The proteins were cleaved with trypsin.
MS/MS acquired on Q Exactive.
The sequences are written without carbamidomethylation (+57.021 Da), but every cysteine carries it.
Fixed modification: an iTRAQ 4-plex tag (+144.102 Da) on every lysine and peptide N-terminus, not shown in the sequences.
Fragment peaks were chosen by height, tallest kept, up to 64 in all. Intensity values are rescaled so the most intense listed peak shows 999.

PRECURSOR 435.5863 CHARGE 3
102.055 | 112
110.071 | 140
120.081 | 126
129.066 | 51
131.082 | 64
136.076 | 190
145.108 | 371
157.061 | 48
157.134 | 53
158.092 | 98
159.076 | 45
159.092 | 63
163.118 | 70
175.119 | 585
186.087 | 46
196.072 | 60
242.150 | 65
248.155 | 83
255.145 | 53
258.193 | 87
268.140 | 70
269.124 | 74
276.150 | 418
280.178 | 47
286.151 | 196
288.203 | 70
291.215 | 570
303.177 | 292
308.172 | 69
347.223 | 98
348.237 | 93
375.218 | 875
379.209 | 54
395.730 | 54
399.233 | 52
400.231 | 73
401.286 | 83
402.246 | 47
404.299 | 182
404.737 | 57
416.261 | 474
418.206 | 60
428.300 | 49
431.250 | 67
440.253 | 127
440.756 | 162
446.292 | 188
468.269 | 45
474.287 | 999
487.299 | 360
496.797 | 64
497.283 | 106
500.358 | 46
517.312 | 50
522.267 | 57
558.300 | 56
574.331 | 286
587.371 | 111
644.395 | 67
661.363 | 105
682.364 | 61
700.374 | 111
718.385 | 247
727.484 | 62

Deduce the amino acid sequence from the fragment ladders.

The precursor ion (m/z 435.5863, charge 3+) has a neutral mass of 1303.737 Da.

y ions, from the C-terminus, starting at water plus a proton (19.018):
y1 175.119: +156.101 = R
y2 303.177: +128.058 = Q
y3 416.261: +113.084 = L/I
y4 487.299: +71.038 = A
y5 574.331: +87.032 = S
y6 661.363: +87.032 = S
y7 718.385: +57.022 = G
Interval from the last y ion to the full peptide (MH+): 586.36 = an unresolved gap

For the b series, read from the N-terminus and start from a proton (1.007):
b1 276.150: +275.143 = M with the terminal +144.10
b2 375.218: +99.068 = V
b3 474.287: +99.069 = V
b4 587.371: +113.084 = L/I
b5 644.395: +57.024 = G

MVVLGSSALQR, calculated mass 1303.740 Da, is the peptide that was matched. Note that the steps do not separate L from I.

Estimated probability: 0.99
Annotation:
* 131.08 = int(SA-CO)
* 145.11 = tag ion
* 158.09 = y1-NH3
* 159.08 = int(SA)
* 175.12 = y1
* 242.15 = int(LQ)
* 248.16 = a1
* 276.15 = b1
* 286.15 = y2-NH3
* 303.18 = y2
* 347.22 = a2
* 375.22 = b2
* 399.23 = y3-NH3
* 416.26 = y3
* 446.29 = a3
* 474.29 = b3
* 487.30 = y4
* 574.33 = y5
* 587.37 = b4
* 644.40 = b5
* 661.36 = y6
* 700.37 = y7-H2O
* 718.39 = y7